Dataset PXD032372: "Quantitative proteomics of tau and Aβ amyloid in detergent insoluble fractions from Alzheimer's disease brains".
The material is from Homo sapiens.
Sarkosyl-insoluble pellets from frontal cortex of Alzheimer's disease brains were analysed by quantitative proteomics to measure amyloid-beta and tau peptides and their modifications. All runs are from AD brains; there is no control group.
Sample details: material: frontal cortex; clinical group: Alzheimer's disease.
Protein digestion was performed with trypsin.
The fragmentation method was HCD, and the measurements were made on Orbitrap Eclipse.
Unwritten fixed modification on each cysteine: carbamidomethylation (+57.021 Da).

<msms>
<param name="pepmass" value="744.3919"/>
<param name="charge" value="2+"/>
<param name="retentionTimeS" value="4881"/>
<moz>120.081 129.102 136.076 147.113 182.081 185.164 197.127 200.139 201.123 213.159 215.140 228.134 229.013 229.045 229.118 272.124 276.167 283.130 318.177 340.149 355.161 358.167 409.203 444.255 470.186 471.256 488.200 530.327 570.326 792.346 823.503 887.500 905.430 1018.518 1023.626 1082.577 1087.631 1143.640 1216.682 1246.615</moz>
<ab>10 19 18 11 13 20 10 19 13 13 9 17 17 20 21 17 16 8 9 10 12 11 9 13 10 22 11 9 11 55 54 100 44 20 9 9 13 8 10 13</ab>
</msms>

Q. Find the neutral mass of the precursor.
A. 1486.769 Da, from (m/z − 1.00728) × 2.

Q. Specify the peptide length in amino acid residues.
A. A total of 14 residues.

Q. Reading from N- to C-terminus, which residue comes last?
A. Residue: lysine (K).

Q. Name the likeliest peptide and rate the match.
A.
#1 GDVESIPIM(+15.99)LVGNK (almost certain, 99%)

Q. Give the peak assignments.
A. y1+ at 147.113, y3+ at 318.177, y5+ at 530.327, y8+ at 887.500, y8++ at 444.255, y10+ at 1087.631, b3+ at 272.124, b5+ at 488.200, y1-H2O+ at 129.102, y8-CH4SO+ at 823.503, y10-CH4SO+ at 1023.626, b5-H2O+ at 470.186

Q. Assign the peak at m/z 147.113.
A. m/z 147.113 is labelled y1+, which refers to the last residue (K), charge 1+.

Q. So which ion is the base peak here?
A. At m/z 887.500 the ion is y8+, which denotes the last 8 residues (PIMLVGNK), charge 1+.

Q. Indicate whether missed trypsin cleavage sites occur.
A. Count: 0.

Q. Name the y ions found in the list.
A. y1, y3, y5, y8 and y10.